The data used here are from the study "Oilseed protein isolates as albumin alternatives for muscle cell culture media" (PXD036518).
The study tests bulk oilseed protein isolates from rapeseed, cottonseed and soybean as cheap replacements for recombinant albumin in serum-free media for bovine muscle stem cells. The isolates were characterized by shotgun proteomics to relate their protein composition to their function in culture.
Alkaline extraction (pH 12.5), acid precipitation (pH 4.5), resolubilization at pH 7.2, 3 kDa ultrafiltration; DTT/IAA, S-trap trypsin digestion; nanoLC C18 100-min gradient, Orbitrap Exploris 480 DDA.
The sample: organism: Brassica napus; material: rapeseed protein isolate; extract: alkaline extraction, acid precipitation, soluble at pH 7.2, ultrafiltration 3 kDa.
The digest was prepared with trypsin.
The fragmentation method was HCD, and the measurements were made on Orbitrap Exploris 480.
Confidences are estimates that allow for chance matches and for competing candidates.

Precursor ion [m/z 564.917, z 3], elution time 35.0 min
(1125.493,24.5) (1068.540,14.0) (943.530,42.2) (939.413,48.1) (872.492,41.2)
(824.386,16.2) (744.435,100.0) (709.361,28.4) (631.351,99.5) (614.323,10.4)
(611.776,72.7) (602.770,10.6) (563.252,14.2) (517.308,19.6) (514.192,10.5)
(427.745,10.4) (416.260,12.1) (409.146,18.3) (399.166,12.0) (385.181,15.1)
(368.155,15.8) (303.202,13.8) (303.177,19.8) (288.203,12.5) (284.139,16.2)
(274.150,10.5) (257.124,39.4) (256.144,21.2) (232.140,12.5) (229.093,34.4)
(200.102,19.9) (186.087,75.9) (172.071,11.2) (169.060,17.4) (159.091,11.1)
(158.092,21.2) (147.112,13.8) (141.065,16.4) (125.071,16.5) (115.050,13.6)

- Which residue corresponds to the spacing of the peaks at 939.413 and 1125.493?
  Gap: 186.080 | Match: tryptophan (W) | Residue mass: 186.079

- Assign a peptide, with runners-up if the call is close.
  1) GGNAGNPWDDGPHDGVK [0.99]

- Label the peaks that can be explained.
  y11++ 611.776, y9 939.413, b3 229.093, y7 709.361, y10 1125.493, y8 824.386, y10++ 563.252, y3 303.202, y1 147.112, b2 115.050, internal PWD 399.166, Imm-W 159.091, y11-H2O++ 602.770, internal PWDD 514.192

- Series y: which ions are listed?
  y1, y3, y7, y8, y9, y10 and y11.

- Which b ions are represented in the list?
  b2 and b3.